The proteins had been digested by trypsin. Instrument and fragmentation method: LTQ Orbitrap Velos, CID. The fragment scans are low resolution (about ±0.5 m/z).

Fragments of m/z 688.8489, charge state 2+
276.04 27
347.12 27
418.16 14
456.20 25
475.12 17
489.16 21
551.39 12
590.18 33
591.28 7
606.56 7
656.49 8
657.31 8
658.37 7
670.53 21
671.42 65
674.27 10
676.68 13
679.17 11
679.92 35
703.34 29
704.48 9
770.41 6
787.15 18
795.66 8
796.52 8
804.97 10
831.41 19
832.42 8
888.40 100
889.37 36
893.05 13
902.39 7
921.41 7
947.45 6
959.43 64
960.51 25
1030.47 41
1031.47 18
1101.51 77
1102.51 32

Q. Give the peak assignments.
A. y4 (475.12) | y5 (590.18) | y6 (703.34) | y7 (831.41) | y8 (888.40) | y9 (959.43) | y10 (1030.47) | y11 (1101.51) | y11++ (551.39) | b2 (276.04) | b4 (418.16) | b5 (489.16) | b7 (674.27) | b9 (902.39) | b7-NH3 (657.31) | b8-NH3 (770.41) | b3 or y3 (347.12) | prec-H2O++ (679.92) | y5 isotope (591.28) | y6 isotope (704.48) | y7 isotope (832.42) | y8 isotope (889.37) | y9 isotope (960.51) | y10 isotope (1031.47) | y11 isotope (1102.51)

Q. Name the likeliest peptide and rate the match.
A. FQAAAGQLDQTAR
Chance of being right: 99%

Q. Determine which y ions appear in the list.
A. y4, y5, y6, y7, y8, y9, y10 and y11.

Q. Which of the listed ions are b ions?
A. b2, b4, b5, b7 and b9.